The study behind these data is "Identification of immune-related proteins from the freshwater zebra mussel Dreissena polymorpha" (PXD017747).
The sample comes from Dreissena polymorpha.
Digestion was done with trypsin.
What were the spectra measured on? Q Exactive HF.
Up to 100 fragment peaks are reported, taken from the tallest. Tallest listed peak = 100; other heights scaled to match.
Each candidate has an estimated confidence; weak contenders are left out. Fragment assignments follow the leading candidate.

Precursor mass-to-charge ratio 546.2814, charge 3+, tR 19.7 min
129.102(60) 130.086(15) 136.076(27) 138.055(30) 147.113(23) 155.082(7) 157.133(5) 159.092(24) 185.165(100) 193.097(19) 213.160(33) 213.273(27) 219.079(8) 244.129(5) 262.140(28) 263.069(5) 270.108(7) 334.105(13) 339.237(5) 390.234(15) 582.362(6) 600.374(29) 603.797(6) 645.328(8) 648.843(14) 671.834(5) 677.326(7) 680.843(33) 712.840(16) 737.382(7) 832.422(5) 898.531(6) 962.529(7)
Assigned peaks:
| m/z | ion |
|---|---|
| 185.165 | a2 |
| 129.102 | y1-H2O |
| 213.160 | b2 |
| 680.843 | y12-CH4SO²⁺ |
| 600.374 | y5 |
| 262.140 | y2 |
| 147.113 | y1 |
| 712.840 | y12²⁺ |
| 130.086 | y1-NH3 |
| 390.234 | y3 |
| 334.105 | internal AM(+15.99)D |
| 219.079 | internal AM(+15.99) |
| 677.326 | y11²⁺ |
| 962.529 | y8 |
| 603.797 | y10²⁺ |
| 898.531 | y8-CH4SO |
| 582.362 | y5-H2O |
| 339.237 | internal KPI |
| 263.069 | internal M(+15.99)D |
| 244.129 | y2-H2O |
Candidates, best first:
#1 VLAM(+15.99)DESM(+15.99)KPIKDK (firm, 99%)
Modifications: oxidation on M4 and oxidation on M8
Calculated mass: 1635.8212 Da
Mass error: +0.7 ppm
Share of listed intensity explained: 69%
Bond coverage: 8 of 13
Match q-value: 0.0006
Protein: Complement component C3 (DPMN_128616, A0A9D4H4B5)
Protein positions: 146-159
Neutral mass: 1635.822 Da
Residues whose order the peaks leave open: V1-L2, D5-E6, S7-K9, P10-I11